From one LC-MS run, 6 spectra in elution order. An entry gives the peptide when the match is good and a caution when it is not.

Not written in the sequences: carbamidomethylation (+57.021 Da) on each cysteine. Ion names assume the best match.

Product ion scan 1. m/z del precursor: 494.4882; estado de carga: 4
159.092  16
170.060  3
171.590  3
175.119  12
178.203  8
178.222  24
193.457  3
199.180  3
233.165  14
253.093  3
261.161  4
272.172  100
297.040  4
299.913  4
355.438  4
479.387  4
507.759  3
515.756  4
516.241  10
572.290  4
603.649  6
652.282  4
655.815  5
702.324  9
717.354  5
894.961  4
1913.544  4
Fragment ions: {"y1 +R": 175.12, "y2 +P": 272.17, "y4 +ED": 516.24, "y5 +W": 702.32, "b2 +FI": 261.16, "a2": 233.17, "internal DH": 253.09, "Imm-W": 159.09}
Sequence: FIDHNTK[+114.0429]TTTWEDPR (good, 85%)
Chemical formula: C86H127N25O29
Monoisotopic mass: 1973.9232 Da
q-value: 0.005
Cleavage: one end was not made by the enzyme

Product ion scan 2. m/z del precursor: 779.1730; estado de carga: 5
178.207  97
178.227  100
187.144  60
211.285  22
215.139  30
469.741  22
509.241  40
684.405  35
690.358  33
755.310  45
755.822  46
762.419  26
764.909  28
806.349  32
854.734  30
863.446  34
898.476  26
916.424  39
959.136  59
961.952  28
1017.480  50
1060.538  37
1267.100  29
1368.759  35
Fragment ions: {"y6": 806.35, "y12++": 755.31, "y22++": 1267.10, "b8": 916.42, "b9 +T": 1017.48, "b9++": 509.24}
Sequence: NFRPGTENTPMIAGLGK[+114.0429]AAELVTQNCEAYEAHMR picked at isotope +1 (tentative, 60%)

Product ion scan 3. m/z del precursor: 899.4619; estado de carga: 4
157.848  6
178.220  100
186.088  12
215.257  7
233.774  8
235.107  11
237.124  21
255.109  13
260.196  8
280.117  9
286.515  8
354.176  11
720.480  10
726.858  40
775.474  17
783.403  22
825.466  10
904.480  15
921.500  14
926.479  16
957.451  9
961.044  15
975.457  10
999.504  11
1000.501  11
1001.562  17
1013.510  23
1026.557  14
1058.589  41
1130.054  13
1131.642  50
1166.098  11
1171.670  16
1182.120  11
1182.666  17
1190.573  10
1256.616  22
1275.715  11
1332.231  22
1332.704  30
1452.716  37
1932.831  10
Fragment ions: {"y2 +LK": 260.20, "y7": 775.47, "y9 +PE": 1001.56, "y10 +G": 1058.59, "y11 +I": 1171.67, "y14++ +HK[+114.0429]V": 825.47, "y17++ +LSA": 961.04, "y18++ +M": 1026.56, "y20++ +PL": 1131.64, "y24++": 1332.23, "y25+++ +V": 921.50, "b2 +GQ": 186.09, "b3-H2O": 255.11, "b4-H2O": 354.18}
Sequence: GQSVNMTDVN[+0.9840]GQTPLMLSAHK[+114.0429]VIGPEPTGFLLK (fair, 80%)

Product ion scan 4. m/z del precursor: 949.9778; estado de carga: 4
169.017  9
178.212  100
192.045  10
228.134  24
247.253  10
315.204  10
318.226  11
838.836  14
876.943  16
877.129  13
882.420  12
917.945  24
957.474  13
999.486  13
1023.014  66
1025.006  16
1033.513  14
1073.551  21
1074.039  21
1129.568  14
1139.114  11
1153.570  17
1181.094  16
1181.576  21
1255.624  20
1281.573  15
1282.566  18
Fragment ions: {"y11": 1281.57, "y16++": 917.95, "y18++ +PI": 1023.01, "y19++ +T": 1073.55, "y21++ +SQ": 1181.09, "b2 +LN": 228.13, "y11 isotope": 1282.57}
Sequence: LNLTNTK[+114.0429]QNFFSQTPILQALQHVQASCDEAHK picked at isotope +1 (tentative, 55%)

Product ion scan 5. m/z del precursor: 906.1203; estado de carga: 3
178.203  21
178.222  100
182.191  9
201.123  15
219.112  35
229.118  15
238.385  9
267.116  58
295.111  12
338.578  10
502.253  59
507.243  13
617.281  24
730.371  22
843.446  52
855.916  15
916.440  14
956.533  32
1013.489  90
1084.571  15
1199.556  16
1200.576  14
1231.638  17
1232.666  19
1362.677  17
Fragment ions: {"y7": 916.44, "y8 +P": 1013.49, "y8++": 507.24, "y9 +W": 1199.56, "b2 +EV": 229.12, "a2": 201.12}
Sequence: EVVEQGLLK[+114.0429]MQFWPASYLCFR picked at isotope +1 (tentative, 60%)

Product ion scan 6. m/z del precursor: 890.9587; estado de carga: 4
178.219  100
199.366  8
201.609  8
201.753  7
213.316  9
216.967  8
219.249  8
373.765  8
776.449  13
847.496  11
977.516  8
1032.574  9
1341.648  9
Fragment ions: {"y8": 776.45, "y9 +A": 847.50, "y11 +GQ": 1032.57, "b11": 1341.65}
Sequence: DIRDLLEEDELLEQK[+114.0429]FQEAVGQAGAISITSK picked at isotope +1 (tentative, 60%)

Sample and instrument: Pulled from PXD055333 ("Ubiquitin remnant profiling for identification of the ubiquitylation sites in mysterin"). The sample originates from Homo sapiens. Recorded for this sample: strain: HEK293T; material: cells; genotype: mysterin RING finger mutant (H4014N) overexpression; extract: K-ε-GG ubiquitin remnant peptide enrichment. For digestion, trypsin was used. Fragmentation by HCD; spectra measured on Orbitrap Fusion Lumos.